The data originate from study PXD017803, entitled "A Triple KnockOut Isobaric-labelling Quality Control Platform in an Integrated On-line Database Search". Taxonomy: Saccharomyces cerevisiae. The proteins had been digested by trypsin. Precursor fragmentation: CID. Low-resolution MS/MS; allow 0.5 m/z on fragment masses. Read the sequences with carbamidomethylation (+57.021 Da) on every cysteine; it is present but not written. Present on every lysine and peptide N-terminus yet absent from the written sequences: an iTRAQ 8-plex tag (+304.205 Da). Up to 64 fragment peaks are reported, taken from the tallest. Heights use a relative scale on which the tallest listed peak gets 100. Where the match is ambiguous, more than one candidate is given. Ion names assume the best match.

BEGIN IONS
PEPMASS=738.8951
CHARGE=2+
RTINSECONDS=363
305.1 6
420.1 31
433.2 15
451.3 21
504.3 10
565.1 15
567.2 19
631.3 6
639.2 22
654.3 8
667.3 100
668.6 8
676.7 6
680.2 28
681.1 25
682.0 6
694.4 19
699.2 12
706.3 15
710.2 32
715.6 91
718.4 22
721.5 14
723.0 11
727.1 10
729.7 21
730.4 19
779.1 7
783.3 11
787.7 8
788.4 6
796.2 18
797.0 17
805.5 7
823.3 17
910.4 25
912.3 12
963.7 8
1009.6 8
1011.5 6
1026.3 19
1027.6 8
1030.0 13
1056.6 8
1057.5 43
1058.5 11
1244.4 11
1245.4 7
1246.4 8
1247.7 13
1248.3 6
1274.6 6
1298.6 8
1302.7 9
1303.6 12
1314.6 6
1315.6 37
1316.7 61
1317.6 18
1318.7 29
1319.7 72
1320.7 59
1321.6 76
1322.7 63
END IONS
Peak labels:
y1 451.3
y2 565.1
y3 694.4
y4 823.3
y5 910.4
y6 1057.5
b1 420.1
b2 567.2
b3 654.3
b4 783.3
b5 912.3
b6 1026.3
y1-H2O 433.2
y4-H2O 805.5
p-H2O++ 729.7
y6 iso1 1058.5
Best match: DFSEENK (prob. 99%)
Modifications: only the fixed ones
Chemical formula: C50[13C]14H101N15[15N]2O22
Calculated mass: 1475.7717 Da
Matched intensity: 22%
Source protein: m7GpppX diphosphatase (DCS1, Q06151)
Location: 179-185
Species: Saccharomyces cerevisiae
Order taken from the database: none